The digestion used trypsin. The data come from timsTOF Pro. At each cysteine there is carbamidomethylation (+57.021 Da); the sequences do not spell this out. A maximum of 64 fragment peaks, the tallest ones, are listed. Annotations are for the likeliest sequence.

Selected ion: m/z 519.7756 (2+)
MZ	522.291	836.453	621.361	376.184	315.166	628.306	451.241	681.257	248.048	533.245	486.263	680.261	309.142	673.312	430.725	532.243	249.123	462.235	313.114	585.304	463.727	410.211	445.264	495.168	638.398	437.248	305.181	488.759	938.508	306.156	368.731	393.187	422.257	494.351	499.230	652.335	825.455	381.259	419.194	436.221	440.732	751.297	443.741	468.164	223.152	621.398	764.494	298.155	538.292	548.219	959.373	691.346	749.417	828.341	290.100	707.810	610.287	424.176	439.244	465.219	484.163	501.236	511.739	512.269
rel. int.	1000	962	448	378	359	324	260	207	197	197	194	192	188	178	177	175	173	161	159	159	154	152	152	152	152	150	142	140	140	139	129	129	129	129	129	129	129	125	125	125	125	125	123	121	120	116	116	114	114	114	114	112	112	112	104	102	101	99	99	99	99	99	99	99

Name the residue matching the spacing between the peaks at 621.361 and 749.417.
Delta = 128.056; match: glutamine (Q) (residue mass 128.059).

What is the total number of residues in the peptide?
9 amino acid residues.

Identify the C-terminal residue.
It is lysine (K).

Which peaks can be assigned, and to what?
| m/z | ion |
|---|---|
| 522.291 | y(4) |
| 621.361 | y(5) |
| 749.417 | y(6) |
| 836.453 | y(7) |
| 410.211 | y(7)-17^2 |
| 315.166 | internal SQV |
| 376.184 | internal VFE |
| 462.235 | internal SQVF |

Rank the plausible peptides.
  TTSQVFEVK	99%

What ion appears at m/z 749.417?
Identity of m/z 749.417: y(6) - the last 6 residues (QVFEVK), charge 1+.

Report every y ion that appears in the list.
y4, y5, y6 and y7.

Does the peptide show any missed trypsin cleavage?
No, none.